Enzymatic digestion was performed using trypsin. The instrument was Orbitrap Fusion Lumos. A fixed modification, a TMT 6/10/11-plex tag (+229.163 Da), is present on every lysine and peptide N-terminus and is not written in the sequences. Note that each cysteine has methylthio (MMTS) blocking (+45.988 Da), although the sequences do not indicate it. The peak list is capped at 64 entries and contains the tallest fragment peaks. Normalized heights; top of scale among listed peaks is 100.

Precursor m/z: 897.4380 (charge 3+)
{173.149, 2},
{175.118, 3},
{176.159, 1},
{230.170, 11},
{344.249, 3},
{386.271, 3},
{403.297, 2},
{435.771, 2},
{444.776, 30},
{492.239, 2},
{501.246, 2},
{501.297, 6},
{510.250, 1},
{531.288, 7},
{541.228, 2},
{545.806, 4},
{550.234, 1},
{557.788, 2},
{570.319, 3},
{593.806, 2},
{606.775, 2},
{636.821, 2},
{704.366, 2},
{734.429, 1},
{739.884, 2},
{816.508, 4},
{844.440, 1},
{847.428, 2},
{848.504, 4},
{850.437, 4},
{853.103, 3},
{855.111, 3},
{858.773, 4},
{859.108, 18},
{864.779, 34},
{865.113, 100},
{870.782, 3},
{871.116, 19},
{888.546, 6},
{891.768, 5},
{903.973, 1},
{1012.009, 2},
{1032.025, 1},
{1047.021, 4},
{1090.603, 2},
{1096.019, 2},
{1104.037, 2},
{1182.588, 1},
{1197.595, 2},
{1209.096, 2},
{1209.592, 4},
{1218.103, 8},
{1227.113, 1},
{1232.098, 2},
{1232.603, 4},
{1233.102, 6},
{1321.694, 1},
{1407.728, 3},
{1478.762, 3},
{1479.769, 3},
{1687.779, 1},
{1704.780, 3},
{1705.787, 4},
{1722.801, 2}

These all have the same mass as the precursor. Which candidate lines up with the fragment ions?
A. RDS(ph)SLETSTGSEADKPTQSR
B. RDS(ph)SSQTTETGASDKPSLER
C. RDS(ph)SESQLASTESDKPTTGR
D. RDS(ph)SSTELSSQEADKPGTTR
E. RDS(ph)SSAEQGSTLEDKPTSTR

C. Matched b and y ions by option: 5 for A, 4 for B, 16 for C, 7 for D and 4 for E.

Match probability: 85%
Competing matches: RDSS(ph)ESQLASTESDKPTTGR (15%)
Matched peaks (best match): y1 +R at 175.118, y5 at 531.288, y6 +K at 888.546, y6(2+) at 444.776, y8 +SD at 1090.603, y8(2+) at 545.806, y11 +STE at 1407.728, y11(2+) at 704.366, y12 +A at 1478.762, y12(2+) at 739.884, y15(2+) +SQL at 903.973, y17(2+) +SE at 1012.009, b1 +R at 386.271, b2 +D at 501.297, b7(2+) at 550.234, b8(2+) +L at 606.775, y6-H2O(2+) at 435.771, y19-H3PO4(2+) at 1104.037, b3-H3PO4 at 570.319, b7-H3PO4(2+) at 501.246, b7-H2O(2+) at 541.228, b8-H3PO4(2+) at 557.788, b10-H3PO4(2+) at 636.821, b14-H3PO4 at 1704.780, parent-H3PO4(3+) at 864.779, parent-NH3(3+) at 891.768, tag ion at 230.170, parent-H3PO4(3+)+i at 865.113, y12+i at 1479.769, b14-H3PO4+i at 1705.787